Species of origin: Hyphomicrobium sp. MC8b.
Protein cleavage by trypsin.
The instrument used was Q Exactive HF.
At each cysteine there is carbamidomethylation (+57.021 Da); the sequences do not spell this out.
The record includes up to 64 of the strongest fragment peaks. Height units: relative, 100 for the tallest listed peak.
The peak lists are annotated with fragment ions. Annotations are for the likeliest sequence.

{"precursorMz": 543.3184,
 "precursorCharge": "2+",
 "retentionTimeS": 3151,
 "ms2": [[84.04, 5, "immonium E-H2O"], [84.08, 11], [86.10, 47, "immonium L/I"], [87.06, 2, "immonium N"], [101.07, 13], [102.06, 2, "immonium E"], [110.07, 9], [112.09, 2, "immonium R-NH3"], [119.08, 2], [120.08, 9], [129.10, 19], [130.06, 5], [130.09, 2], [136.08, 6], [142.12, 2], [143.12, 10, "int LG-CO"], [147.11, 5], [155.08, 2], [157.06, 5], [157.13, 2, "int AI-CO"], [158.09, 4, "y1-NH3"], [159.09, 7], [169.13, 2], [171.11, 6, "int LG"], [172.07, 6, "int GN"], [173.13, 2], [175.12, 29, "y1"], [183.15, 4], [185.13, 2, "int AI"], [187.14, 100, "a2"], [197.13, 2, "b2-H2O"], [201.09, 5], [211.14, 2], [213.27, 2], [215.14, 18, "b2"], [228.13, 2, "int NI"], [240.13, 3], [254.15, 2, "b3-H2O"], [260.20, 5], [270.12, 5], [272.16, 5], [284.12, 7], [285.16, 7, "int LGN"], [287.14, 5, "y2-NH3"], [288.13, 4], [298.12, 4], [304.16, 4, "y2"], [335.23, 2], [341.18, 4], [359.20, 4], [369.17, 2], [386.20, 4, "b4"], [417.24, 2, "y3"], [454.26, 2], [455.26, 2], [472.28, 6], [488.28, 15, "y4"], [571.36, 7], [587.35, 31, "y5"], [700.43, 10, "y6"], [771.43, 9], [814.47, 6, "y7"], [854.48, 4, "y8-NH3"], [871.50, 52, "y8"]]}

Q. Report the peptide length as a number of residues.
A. 10 amino acid residues.

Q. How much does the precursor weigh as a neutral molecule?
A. (m/z − 1.00728) × 2 = 1084.622 Da.

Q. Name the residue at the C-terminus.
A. R (arginine).

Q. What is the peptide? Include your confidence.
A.
- TLGNIVAIER (0.99)

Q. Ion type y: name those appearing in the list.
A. y1, y2, y3, y4, y5, y6, y7 and y8.

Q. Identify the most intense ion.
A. mz=187.14; ion=a2; description=the first 2 residues (TL), charge 1+, minus CO